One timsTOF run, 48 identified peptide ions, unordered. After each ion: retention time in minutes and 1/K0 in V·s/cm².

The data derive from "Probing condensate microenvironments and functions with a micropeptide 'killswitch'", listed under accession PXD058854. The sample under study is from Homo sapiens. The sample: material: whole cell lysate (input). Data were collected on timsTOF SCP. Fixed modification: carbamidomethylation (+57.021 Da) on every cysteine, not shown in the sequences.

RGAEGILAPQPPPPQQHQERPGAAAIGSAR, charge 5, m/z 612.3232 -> 1/K0 0.947, RT 25.1 min
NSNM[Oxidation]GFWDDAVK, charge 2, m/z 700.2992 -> 1/K0 0.971, RT 32.5 min
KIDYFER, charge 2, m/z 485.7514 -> 1/K0 0.838, RT 20.9 min
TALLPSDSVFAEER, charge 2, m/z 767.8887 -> 1/K0 1.041, RT 40.7 min
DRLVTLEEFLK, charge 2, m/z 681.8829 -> 1/K0 0.980, RT 47.0 min
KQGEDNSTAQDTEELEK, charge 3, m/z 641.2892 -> 1/K0 0.854, RT 14.3 min
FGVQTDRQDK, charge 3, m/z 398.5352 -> 1/K0 0.689, RT 13.4 min
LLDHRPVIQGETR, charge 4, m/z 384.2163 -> 1/K0 0.734, RT 19.3 min
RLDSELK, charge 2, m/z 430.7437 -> 1/K0 0.805, RT 13.5 min
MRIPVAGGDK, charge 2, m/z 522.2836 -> 1/K0 0.831, RT 21.0 min
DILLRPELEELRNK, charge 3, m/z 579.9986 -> 1/K0 0.863, RT 38.8 min
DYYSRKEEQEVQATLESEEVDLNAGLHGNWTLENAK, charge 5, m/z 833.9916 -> 1/K0 1.033, RT 51.5 min
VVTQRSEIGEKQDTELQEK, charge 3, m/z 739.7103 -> 1/K0 0.934, RT 16.2 min
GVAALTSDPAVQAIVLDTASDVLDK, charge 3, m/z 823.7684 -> 1/K0 1.072, RT 62.0 min
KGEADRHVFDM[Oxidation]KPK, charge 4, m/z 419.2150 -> 1/K0 0.730, RT 11.6 min
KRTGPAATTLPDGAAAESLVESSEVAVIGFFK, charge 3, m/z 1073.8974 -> 1/K0 1.193, RT 61.6 min
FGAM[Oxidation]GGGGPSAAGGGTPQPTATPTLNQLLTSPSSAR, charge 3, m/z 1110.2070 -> 1/K0 1.095, RT 45.0 min
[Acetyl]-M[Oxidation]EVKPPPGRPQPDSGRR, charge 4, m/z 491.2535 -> 1/K0 0.842, RT 14.3 min
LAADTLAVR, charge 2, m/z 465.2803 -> 1/K0 0.799, RT 25.2 min
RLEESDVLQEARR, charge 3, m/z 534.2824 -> 1/K0 0.827, RT 22.2 min
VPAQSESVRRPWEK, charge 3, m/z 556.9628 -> 1/K0 0.807, RT 17.8 min
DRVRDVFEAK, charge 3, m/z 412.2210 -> 1/K0 0.746, RT 19.5 min
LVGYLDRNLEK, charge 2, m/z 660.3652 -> 1/K0 0.980, RT 27.6 min
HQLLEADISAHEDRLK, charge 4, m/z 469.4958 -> 1/K0 0.756, RT 25.5 min
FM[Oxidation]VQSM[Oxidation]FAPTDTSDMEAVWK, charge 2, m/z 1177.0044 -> 1/K0 1.300, RT 46.0 min
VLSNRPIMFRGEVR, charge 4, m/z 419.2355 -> 1/K0 0.768, RT 26.6 min
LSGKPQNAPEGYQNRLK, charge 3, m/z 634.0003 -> 1/K0 0.933, RT 16.2 min
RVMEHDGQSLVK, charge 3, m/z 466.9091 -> 1/K0 0.776, RT 13.8 min
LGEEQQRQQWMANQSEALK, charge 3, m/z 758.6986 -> 1/K0 0.904, RT 27.4 min
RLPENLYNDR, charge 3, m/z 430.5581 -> 1/K0 0.746, RT 22.0 min
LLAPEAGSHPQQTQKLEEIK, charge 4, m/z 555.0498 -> 1/K0 0.896, RT 25.2 min
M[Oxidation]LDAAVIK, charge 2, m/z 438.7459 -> 1/K0 0.808, RT 24.0 min
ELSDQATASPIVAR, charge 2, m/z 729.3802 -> 1/K0 0.995, RT 26.0 min
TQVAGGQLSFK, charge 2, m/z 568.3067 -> 1/K0 0.890, RT 26.4 min
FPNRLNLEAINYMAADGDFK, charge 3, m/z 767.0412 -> 1/K0 0.897, RT 48.1 min
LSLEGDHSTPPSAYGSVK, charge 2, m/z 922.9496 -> 1/K0 1.154, RT 26.4 min
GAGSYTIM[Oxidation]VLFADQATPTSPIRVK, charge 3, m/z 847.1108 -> 1/K0 1.017, RT 47.9 min
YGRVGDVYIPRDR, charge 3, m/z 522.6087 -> 1/K0 0.807, RT 23.3 min
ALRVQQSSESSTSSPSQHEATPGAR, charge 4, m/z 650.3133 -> 1/K0 0.941, RT 14.3 min
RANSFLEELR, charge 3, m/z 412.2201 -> 1/K0 0.743, RT 31.6 min
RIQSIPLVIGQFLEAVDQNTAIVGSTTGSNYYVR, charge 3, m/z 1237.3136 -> 1/K0 1.141, RT 63.6 min
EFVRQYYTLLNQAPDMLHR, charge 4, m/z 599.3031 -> 1/K0 0.853, RT 45.1 min
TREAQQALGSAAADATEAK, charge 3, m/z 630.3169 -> 1/K0 0.917, RT 21.6 min
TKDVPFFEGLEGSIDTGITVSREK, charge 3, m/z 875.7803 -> 1/K0 1.115, RT 48.3 min
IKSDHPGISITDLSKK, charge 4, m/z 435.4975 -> 1/K0 0.754, RT 24.1 min
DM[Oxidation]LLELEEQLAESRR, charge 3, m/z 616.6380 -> 1/K0 0.876, RT 44.0 min
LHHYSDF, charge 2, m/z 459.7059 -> 1/K0 0.802, RT 16.5 min
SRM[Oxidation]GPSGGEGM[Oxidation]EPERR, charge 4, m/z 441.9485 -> 1/K0 0.747, RT 10.8 min